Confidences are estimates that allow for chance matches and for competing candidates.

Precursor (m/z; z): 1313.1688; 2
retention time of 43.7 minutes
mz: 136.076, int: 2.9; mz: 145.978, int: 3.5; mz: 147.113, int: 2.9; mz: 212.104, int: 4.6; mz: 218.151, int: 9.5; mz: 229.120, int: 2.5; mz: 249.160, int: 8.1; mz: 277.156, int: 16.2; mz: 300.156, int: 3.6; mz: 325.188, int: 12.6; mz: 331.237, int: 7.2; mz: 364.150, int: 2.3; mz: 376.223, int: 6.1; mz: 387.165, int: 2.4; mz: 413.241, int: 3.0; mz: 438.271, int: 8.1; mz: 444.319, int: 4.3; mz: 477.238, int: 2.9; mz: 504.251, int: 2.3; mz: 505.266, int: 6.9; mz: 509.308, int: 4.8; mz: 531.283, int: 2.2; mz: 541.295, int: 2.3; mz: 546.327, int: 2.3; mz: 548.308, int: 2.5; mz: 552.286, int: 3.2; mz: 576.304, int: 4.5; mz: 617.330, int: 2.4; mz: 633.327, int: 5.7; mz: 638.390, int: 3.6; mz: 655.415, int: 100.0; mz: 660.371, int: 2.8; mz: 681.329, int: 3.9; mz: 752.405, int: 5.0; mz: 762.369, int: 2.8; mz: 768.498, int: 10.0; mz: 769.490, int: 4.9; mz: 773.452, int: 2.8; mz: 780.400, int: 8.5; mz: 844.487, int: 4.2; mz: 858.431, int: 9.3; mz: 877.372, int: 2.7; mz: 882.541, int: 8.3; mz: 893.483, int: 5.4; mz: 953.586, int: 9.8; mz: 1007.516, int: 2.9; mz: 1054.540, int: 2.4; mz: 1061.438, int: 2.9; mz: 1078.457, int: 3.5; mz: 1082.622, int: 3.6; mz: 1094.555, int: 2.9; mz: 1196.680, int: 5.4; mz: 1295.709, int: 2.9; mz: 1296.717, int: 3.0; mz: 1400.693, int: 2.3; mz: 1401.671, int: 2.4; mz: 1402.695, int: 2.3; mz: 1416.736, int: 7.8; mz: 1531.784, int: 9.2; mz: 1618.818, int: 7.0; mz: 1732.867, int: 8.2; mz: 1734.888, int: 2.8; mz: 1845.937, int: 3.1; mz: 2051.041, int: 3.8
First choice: YLVEAGFLNSN[Deamidated]GYNEANIPNLIAK
Confidence in the match: confident, 98%
Modifications: deamidation on N11
Share of listed intensity explained: 81%
Cleavages seen: 20 of 23
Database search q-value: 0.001
Order taken from the database: Y1-L2, G12-Y13, P19-N20
Annotation:
ion	m/z
y6	655.415
b2	277.156
internal NIP	325.188
y7	768.498
y9	953.586
y2	218.151
y16-NH3++	858.431
y14	1531.784
b7	780.400
y8	882.541
y16	1732.867
a2	249.160
internal IPNL	438.271
y13	1416.736
y3	331.237
y15	1618.818
b4	505.266
b3	376.223
b6	633.327
b8	893.483
y11	1196.680
a7	752.405
internal PNLIA	509.308
internal PN	212.104
b5	576.304
y4	444.319
y10	1082.622
y6-NH3	638.390
internal VEA	300.156
y17	1845.937
internal LVEA	413.241
Imm-Y	136.076
b10	1094.555
y1	147.113
b9	1007.516
a5	548.308
internal VE	229.120

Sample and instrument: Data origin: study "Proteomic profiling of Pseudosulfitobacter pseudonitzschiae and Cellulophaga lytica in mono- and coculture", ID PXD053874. The study covers Cellulophaga lytica and Pseudosulfitobacter pseudonitzschiae. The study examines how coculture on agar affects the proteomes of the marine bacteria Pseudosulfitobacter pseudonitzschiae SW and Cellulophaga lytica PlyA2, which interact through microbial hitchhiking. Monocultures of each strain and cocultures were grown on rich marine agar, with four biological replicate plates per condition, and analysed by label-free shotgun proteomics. Sample conditions: material: cells from agar colonies; medium: RMAR agar (1.2% agar). The proteins underwent trypsin digestion. Mass spectrometer Orbitrap Exploris 480, fragmentation HCD.